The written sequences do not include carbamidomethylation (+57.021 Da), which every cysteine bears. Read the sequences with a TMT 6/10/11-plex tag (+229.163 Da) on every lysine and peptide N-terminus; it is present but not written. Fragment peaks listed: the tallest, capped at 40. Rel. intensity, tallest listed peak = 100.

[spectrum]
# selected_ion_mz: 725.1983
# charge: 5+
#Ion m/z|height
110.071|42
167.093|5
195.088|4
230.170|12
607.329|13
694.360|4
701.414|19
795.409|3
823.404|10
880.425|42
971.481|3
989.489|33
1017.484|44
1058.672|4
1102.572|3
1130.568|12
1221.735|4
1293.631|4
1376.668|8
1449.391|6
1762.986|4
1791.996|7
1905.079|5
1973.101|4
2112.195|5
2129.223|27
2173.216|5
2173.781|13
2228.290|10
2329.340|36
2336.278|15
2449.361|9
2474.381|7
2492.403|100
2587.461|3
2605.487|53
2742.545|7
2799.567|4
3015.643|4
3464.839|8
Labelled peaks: 701.41: y4, 1058.67: y5 +K, 1221.74: y6 +Y, 1762.99: y11, 2129.22: y14 +PIR, 2228.29: y15 +V, 2329.34: y16 +T, 2492.40: y17 +Y, 2605.49: y18 +L, 2742.55: y19 +H, 2799.57: y20 +G, 3015.64: y22 +SE, 607.33: b3 +YVD, 694.36: b4 +S, 823.40: b5 +E, 880.43: b6 +G, 1017.48: b7 +H, 1130.57: b8 +L, 1293.63: b9 +Y, 2112.20: y14-NH3, 2474.38: y17-H2O, 2587.46: y18-H2O, 1376.67: b10-H2O, 795.41: a5, 989.49: a7, 1102.57: a8, 167.09: internal GH-CO, 195.09: internal GH, 110.07: H immonium, 230.17: cleaved tag
Ranked matches:
1) YVDSEGHLYTVPIREQGNIYKPNNK - 99%
PTMs: only the fixed ones
Chemical formula: C155[13C]12H260N39[15N]3O47
Calculated mass: 3620.9560 Da
Cleavages seen: 13 of 24
Taxon: Homo sapiens
Observed mass: 3620.955 Da

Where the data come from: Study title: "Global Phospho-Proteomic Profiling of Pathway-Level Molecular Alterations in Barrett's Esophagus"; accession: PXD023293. Material from Homo sapiens was analysed. Sample details: material: esophageal biopsy; multiplexed: Barrett's esophagus, paired adjacent normal and non-Barrett's control biopsies. Proteolytic enzyme: trypsin. Instrument = Q Exactive HF-X. Fragment m/z values are singly charged equivalents where a charge could be assigned, and as recorded otherwise.